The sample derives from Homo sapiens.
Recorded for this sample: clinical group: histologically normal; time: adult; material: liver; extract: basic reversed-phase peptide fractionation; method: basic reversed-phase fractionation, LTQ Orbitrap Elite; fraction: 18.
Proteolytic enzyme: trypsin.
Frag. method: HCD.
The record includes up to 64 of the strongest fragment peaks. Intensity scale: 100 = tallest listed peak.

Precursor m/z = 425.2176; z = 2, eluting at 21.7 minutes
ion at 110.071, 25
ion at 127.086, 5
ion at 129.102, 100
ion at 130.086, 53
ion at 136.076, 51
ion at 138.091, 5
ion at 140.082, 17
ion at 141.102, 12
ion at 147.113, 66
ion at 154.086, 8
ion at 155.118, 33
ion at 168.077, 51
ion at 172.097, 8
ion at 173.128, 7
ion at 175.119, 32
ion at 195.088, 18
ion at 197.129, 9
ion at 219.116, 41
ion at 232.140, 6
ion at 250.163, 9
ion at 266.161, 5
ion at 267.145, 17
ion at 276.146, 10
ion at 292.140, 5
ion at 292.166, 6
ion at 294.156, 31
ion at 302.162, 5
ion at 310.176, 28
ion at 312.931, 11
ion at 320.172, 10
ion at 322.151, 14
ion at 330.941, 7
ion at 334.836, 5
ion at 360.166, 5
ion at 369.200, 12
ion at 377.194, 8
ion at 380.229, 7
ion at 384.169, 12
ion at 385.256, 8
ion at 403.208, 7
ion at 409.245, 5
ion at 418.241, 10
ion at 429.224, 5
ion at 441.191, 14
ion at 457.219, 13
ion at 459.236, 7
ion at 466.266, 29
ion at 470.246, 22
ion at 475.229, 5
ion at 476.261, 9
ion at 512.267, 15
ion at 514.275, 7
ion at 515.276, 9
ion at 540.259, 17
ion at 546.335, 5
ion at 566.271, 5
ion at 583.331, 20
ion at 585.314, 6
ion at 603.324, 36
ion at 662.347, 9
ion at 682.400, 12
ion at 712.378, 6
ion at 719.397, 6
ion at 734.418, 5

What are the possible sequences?
- M[Oxidation]VHGVYK [near certain]

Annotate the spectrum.
147.113 y1, 310.176 y2, 409.245 y3, 466.266 y4, 603.324 y5, 302.162 y5++, 384.169 b3, 441.191 b4, 540.259 b5, 129.102 y1-H2O, 130.086 y1-NH3, 292.166 y2-H2O, 320.172 b3-CH4SO, 377.194 b4-CH4SO, 476.261 b5-CH4SO, 219.116 a2, 512.267 a5, 294.156 internal-VHG, 457.219 internal-HGVY, 110.071 H immonium, 136.076 Y immonium

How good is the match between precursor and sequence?
From the calculated m/z, 425.2180, an error of -1.0 ppm follows.

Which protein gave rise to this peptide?
NADH dehydrogenase [ubiquinone] 1 beta subcomplex subunit 6 (NDUFB6, O95139), residues 60 to 66.

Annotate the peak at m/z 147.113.
Peak at m/z 147.113, assigned y1: the last residue (K), charge 1+.